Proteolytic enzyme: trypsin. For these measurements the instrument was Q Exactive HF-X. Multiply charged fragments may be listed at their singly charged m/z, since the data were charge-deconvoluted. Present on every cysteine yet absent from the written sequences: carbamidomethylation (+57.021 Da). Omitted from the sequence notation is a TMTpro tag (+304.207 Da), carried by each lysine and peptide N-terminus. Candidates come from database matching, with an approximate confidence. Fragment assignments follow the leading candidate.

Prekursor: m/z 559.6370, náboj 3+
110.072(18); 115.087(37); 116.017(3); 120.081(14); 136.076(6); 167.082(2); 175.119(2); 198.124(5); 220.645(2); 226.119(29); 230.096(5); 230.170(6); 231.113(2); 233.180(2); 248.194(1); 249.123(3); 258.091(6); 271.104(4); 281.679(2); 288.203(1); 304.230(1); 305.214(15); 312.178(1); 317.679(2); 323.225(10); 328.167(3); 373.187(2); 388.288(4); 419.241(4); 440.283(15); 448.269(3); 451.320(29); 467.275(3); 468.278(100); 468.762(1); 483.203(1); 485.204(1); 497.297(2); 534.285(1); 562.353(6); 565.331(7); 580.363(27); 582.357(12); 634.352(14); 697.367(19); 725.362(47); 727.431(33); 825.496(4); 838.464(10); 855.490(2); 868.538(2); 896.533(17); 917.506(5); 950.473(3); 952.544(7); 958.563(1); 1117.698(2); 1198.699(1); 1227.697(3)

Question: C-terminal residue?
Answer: K (lysine).

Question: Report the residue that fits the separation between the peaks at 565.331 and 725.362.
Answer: The two peaks differ by 160.031; this matches cysteine (C) with carbamidomethylation, residue mass 160.031.

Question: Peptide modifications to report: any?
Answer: No modifications to list.

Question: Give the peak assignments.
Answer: 451.320 is y1 | 580.363 is y2 | 727.431 is y3 | 855.490 is y4 | 952.544 is y5 | 468.278 is b1 | 565.331 is b2 | 725.362 is b3 | 950.473 is b5 | 562.353 is y2-18 | 281.679 is y2-18^2 | 838.464 is y4-17 | 419.241 is y4-18^2 | 440.283 is a1 | 697.367 is a3 | 198.124 is PQ-28 internal | 226.119 is PQ internal | 230.096 is PC-28 internal | 258.091 is PC internal | 373.187 is PQF internal | 483.203 is PCPQ internal | 120.081 is imm. F | 136.076 is imm. Y | 305.214 is cleaved tag

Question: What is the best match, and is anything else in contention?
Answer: YPCPQFEK (0.99)

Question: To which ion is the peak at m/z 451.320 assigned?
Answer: m/z 451.320 corresponds to y1, i.e. the last residue (K), charge 1+.

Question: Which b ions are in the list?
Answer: b1, b2, b3 and b5.